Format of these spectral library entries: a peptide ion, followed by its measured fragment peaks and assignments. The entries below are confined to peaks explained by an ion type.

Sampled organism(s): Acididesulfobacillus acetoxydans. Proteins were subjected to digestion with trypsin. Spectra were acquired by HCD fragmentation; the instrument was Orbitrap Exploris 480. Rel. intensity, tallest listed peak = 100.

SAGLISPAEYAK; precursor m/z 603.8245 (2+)
  102.055;22.2 = Imm-E
  129.103;46.9 = y1-H2O
  130.087;7.8 = y1-NH3
  131.082;28.4 = a2
  136.076;67.2 = Imm-Y
  147.114;17.7 = y1
  159.077;26.4 = b2
  201.126;9.4 = y2-NH3
  216.099;59.6 = b3
  298.143;7.6 = PAE internal
  301.188;31.4 = a4
  329.183;35.4 = b4
  381.213;13.8 = y3
  678.349;48.2 = y6
  748.348;30.9 = y7-NH3
  765.381;100.0 = y7
  878.466;66.6 = y8
Posterior probability: 99%

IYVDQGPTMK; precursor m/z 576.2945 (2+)
  101.072;1.2 = Imm-Q
  104.053;3.7 = Imm-M
  129.103;8.0 = y1-H2O
  130.087;1.9 = y1-NH3
  136.076;53.7 = Imm-Y
  147.114;4.2 = y1
  215.104;1.7 = VD internal
  235.146;8.2 = YV-CO internal
  244.094;1.8 = DQ internal
  249.161;77.1 = a2
  256.132;1.3 = GPT internal
  263.139;3.3 = YV internal
  277.156;39.8 = b2
  376.229;1.8 = b3
  378.168;2.0 = YVD internal
  379.203;1.2 = y3
  387.171;1.3 = GPTM internal
  458.245;1.3 = y4-H2O
  476.256;11.9 = y4
  491.254;1.3 = b4
  515.264;1.5 = y5-H2O
  533.278;20.7 = y5
  643.327;5.1 = y6-H2O
  644.311;14.2 = y6-NH3
  661.337;22.3 = y6
  758.355;2.3 = y7-H2O
  759.344;2.9 = y7-NH3
  776.365;55.1 = y7
  858.407;3.0 = y8-NH3
  875.434;100.0 = y8
  1020.495;1.6 = y9-H2O
  1038.497;38.6 = y9
Posterior probability: 99%

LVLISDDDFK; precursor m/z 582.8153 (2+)
  120.082;41.9 = Imm-F
  129.103;32.3 = y1-H2O
  130.087;6.1 = y1-NH3
  147.114;13.4 = y1
  185.166;100.0 = a2
  199.181;26.0 = LI-CO internal
  201.125;9.8 = IS internal
  213.161;67.0 = b2
  227.177;8.4 = LI internal
  294.184;19.7 = y2
  326.246;15.0 = b3
  409.214;8.3 = y3
  433.125;10.5 = SDDD internal
  524.240;8.4 = y4
  726.299;81.5 = y6
  839.382;50.5 = y7
  952.467;96.6 = y8
  1051.547;15.1 = y9
Posterior probability: 99%